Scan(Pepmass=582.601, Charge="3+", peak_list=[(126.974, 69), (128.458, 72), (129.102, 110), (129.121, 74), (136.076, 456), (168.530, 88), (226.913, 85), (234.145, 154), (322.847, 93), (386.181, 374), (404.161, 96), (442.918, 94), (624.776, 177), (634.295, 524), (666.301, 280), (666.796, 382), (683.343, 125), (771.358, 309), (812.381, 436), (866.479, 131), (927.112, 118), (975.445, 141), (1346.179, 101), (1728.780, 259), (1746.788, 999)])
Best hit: RSEFNHYEGQTYSK
Assignment confidence: 90%
PTMs: none | Formula: C76H108N22O26 | Theoretical neutral mass: 1744.7805 Da | Share of listed intensity explained: 49% | From protein: RNA helicase (LOC113497755, A0A7E5VY45) | Location: 36-49 | Protein's organism: Trichoplusia ni | Precursor neutral mass: 1744.781 Da
Ion assignments:
y2+ 234.145
y6+ 683.343
y7+ 812.381
y8+ 975.445
b5+ 634.295
b6+ 771.358
b6++ 386.181
b10++ 624.776
y1-H2O+ 129.102
imm(Y) 136.076

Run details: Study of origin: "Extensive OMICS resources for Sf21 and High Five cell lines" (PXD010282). Species in the dataset: Spodoptera frugiperda and Trichoplusia ni. Proteogenomic resource study building genome assemblies and gene predictions for the insect cell lines Sf21 (Spodoptera frugiperda) and High Five (Trichoplusia ni). Deep proteomes of each cell line were acquired to validate predicted genes; there is no experimental treatment. Recorded for this sample: strain: High Five; material: cells; extract: tryptic peptides, high pH reversed-phase prefractionated; method: MaxQuant Andromeda peak list, HCD FTMS. The peptides result from digestion with trypsin. Fragment peaks have been charge-reduced to 1+ wherever their charge could be determined.